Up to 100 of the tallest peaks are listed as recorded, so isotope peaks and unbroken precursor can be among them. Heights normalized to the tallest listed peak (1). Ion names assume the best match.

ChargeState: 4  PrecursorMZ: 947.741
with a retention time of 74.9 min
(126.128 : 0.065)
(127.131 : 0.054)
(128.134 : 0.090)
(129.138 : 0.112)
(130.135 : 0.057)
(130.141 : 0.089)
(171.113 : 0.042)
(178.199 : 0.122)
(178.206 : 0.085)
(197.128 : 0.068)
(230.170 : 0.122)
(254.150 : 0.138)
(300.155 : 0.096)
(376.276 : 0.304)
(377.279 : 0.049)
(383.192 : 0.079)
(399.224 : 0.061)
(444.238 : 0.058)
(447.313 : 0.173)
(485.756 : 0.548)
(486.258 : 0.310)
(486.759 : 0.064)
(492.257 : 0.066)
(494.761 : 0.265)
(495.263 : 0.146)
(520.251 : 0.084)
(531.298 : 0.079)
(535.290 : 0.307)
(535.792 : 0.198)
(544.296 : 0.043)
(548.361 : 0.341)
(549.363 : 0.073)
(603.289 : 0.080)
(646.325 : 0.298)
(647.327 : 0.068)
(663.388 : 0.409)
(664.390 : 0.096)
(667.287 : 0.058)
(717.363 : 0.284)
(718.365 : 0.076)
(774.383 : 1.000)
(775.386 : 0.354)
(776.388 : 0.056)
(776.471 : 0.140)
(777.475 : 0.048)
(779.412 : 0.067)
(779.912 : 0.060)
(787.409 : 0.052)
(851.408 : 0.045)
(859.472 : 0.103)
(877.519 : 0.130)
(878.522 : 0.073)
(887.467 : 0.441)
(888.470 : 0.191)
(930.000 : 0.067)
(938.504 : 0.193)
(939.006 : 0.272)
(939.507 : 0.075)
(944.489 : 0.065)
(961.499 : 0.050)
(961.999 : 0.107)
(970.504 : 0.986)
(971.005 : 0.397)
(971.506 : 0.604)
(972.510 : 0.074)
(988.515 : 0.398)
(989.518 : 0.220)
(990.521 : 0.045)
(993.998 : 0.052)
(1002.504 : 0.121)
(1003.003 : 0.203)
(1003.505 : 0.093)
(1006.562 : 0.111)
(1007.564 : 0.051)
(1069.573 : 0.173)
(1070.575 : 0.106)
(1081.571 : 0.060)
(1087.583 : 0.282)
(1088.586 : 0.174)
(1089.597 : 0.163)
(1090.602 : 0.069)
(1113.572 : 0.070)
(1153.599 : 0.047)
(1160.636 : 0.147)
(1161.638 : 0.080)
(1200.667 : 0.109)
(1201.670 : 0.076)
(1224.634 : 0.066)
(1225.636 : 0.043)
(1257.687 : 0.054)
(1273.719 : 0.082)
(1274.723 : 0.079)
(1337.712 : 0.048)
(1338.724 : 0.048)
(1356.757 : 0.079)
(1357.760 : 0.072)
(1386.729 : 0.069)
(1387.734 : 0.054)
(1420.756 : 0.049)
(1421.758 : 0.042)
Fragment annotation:
y1 +K[+229.1629]	376.276
y2 +A	447.313
y3 +T	548.361
y4 +D	663.388
y5 +I	776.471
y6 +T	877.519
y7 +E	1006.562
y8 +M[+15.9949]	1153.599
y9 +A	1224.634
y10 +L	1337.712
y16 2+	1002.504
b3 +[+229.1629]-SVD	531.298
b4 +D	646.325
b5 +A	717.363
b6 +G	774.383
b7 +I	887.467
b8 +T	988.515
b9 +V	1087.583
b10 +I	1200.667
b11 +G	1257.687
b12 +E	1386.729
y8-CH4SO	1089.597
y9-CH4SO	1160.636
y10-CH4SO	1273.719
y11-CH4SO	1420.756
y16-NH3 2+	993.998
b8-H2O	970.504
b9-H2O	1069.573
a7	859.472
GI internal	171.113
IGE internal	300.155
GLDP internal	383.192
VIGE internal	399.224
PGLDH internal	520.251
PGLDHM[+15.9949] internal	667.287
whole tag	230.170
reporter ion	126.128
reporter ion	127.131
reporter ion	128.134
reporter ion	129.138
reporter ion	130.135
reporter ion	130.141
y1 13C	377.279
y3 13C	549.363
b4 13C	647.327
y4 13C	664.390
b5 13C	718.365
b6 13C	775.386
b6 13C2	776.388
y5 13C	777.475
y6 13C	878.522
b7 13C	888.470
b8-H2O 13C	971.506
b8-H2O 13C2	972.510
b8 13C	989.518
b8 13C2	990.521
y16 2+ 13C	1003.003
y16 2+ 13C2	1003.505
y7 13C	1007.564
b9-H2O 13C	1070.575
b9 13C	1088.586
y8-CH4SO 13C	1090.602
y9-CH4SO 13C	1161.638
b10 13C	1201.670
y9 13C	1225.636
y10-CH4SO 13C	1274.723
y10 13C	1338.724
b12 13C	1387.734
y11-CH4SO 13C	1421.758
ID: [+229.1629]-SVDDAGITVIGELGLDPGLDHM[+15.9949]LAM[+15.9949]ETIDTAK[+229.1629]
Probability: 98%
PTMs: a TMT 6/10/11-plex tag on the N-terminus, oxidation on M22, oxidation on M25 and a TMT 6/10/11-plex tag on K32
Monoisotopic mass: 3786.9313 Da
Share of listed intensity explained: 72%
Backbone bonds with an ion: 21 of 31
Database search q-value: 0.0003
Protein: Alpha-aminoadipic semialdehyde synthase, mitochondrial (Aass, Q99K67)
Neutral mass: 3786.935 Da

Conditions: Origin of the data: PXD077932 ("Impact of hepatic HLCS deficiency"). The sample under study is from Mus musculus. Conditions of this sample: run type: fraction series; material: liver; genotype: Hlcs floxed; time: 24 h fasted; tmt mix: eGFP-injected control and iCre-injected Hlcs liver knockout; fraction: 14. For digestion, trypsin was used. The measurements used Orbitrap Fusion Lumos as the mass spectrometer and HCD for fragmentation.